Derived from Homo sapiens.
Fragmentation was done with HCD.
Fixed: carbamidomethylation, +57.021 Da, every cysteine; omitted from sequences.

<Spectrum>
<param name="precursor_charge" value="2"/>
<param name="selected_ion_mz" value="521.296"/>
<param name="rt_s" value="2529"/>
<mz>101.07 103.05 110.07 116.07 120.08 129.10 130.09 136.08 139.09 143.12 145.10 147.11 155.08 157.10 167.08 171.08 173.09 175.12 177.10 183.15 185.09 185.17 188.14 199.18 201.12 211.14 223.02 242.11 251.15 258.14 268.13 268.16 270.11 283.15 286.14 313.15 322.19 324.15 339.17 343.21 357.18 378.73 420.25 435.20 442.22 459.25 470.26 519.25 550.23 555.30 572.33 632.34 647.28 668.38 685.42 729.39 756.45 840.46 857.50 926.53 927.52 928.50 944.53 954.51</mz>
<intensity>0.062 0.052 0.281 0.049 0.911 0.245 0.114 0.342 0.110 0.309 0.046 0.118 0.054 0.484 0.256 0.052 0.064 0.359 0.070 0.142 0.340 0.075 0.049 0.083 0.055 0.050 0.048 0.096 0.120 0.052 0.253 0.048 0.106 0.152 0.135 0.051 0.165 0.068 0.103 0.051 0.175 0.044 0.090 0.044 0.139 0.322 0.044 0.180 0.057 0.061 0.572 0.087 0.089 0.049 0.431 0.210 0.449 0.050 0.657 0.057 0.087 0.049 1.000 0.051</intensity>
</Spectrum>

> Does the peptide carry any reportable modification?
No, none to report.

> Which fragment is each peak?
175.12  y1 +R
322.19  y2 +F
459.25  y3 +H
572.33  y4 +L
685.42  y5 +I
343.21  y5++
756.45  y6 +A
378.73  y6++
857.50  y7 +T
944.53  y8 +S
185.09  b2 +PS
286.14  b3 +T
357.18  b4 +A
470.26  b5 +I
442.22  y3-NH3
555.30  y4-NH3
668.38  y5-NH3
420.25  y7-H2O++
926.53  y8-H2O
167.08  b2-H2O
268.13  b3-H2O
339.17  b4-H2O
157.10  a2
258.14  a3
145.10  int. TA-CO
155.08  int. TA-H2O
173.09  int. TA
251.15  int. LH
110.07  immonium H
120.08  immonium F

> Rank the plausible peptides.
PSTAILHFR (0.99)

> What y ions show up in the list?
y1, y2, y3, y4, y5, y6, y7 and y8.